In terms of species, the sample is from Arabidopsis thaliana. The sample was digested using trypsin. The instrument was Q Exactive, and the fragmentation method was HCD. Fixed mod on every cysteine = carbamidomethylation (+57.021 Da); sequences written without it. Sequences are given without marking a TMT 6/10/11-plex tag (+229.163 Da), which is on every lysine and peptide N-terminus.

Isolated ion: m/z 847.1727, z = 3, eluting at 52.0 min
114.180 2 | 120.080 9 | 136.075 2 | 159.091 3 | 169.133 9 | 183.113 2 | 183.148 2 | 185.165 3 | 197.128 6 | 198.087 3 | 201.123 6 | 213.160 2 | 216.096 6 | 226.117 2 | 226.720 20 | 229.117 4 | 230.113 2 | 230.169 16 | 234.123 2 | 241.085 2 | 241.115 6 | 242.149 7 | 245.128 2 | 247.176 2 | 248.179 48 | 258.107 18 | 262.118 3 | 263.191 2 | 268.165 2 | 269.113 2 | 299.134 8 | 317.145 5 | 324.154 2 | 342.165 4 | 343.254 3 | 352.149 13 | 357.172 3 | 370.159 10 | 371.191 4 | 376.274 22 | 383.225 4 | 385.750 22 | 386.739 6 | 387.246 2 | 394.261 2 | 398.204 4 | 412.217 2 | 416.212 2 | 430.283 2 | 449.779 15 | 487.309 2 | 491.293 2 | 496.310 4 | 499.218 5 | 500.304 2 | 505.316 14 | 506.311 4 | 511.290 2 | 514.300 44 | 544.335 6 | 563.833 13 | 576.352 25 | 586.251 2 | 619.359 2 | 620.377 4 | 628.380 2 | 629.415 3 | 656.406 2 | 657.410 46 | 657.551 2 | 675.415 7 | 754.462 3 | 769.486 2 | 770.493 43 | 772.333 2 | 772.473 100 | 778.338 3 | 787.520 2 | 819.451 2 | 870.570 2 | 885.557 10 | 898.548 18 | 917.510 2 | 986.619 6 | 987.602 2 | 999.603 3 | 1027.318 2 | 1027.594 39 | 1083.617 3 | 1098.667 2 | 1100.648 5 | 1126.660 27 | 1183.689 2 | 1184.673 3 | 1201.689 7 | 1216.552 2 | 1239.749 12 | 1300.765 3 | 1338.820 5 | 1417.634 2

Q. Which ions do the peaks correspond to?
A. y1 = 376.274; y2 = 505.316; y3 = 576.352; y4 = 675.415; y5 = 772.473; y5++ = 386.739; y6 = 885.557; y7 = 986.619; y8 = 1100.648; y9 = 1201.689; y10 = 1300.765; b1 = 343.254; b2 = 430.283; b3 = 487.309; b4 = 544.335; b5 = 657.410; b6 = 770.493; b7 = 898.548; b8 = 1027.594; b9 = 1126.660; b10 = 1239.749; b11 = 1338.820; y5-H2O = 754.462; y8-NH3 = 1083.617; y9-H2O = 1183.689; y9-NH3 = 1184.673; a5 = 629.415; a8 = 999.603; a9 = 1098.667; internal-PV-CO = 169.133; internal-VT-H2O = 183.113; internal-VI-CO = 185.165; internal-PV = 197.128; internal-TN-H2O = 198.087; internal-VT = 201.123; internal-VI = 213.160; internal-TN = 216.096; internal-EV = 229.117; internal-QE-CO = 230.113; internal-LQ = 242.149; internal-QE = 258.107; internal-PVA = 268.165; internal-TNT-H2O = 299.134; internal-TNT = 317.145; internal-QEV = 357.172; internal-LQE = 371.191; internal-VTNT = 416.212; cleaved tag = 230.169; y5++ 13C = 387.246; y2 13C = 506.311

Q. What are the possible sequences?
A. LSGGLLQEVIVTNTLPVAEK (confident, 99%)

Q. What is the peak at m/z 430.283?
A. m/z 430.283 is labelled b2, which refers to the first 2 residues (LS), charge 1+.

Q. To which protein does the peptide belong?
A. Ribose-phosphate pyrophosphokinase 1, chloroplastic (PRS1, Q42581), residues 351 to 370; the same sequence is also encoded elsewhere (other genes: 1).